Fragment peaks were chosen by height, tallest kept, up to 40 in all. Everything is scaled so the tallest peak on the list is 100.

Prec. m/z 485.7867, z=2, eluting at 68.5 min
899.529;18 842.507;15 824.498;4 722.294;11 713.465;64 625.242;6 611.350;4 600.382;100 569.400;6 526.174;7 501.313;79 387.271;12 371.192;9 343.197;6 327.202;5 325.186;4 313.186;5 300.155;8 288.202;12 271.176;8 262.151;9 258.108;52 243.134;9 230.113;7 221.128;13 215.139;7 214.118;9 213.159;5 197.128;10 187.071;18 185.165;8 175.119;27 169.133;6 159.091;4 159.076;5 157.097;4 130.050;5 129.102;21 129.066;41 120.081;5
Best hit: AGELVNVLR 99%
Monoisotopic mass: 969.5607 Da | Precursor error: -1.9 ppm | Intensity explained: 82% | Bond coverage: 8 of 8 | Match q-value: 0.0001 | Protein match: RNA helicase (AXG93_1467s1250, A0A176WLM4) | Protein's organism: Marchantia polymorpha | Observed mass: 969.559 Da
Interpreted peaks: 600.382 y5+; 501.313 y4+; 713.465 y6+; 258.108 b3+; 129.066 b2+; 175.119 y1+; 187.071 internal-GE; 899.529 y8+; 842.507 y7+; 288.202 y2+; 387.271 y3+; 214.118 internal-VN; 371.192 b4+; 243.134 internal-EL; 300.155 internal-GEL; 185.165 internal-LV-CO; 271.176 y2-NH3+; 215.139 internal-EL-CO; 230.113 a3+; 343.197 a4+; 213.159 internal-LV; 313.186 internal-VNV; 327.202 internal-LVN; 159.076 internal-GE-CO; 824.498 y7-H2O+

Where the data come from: Source species: Marchantia polymorpha. The peptides come from proteins digested with trypsin. The peptide ions were fragmented by HCD; the mass spectrometer was Orbitrap Exploris 480.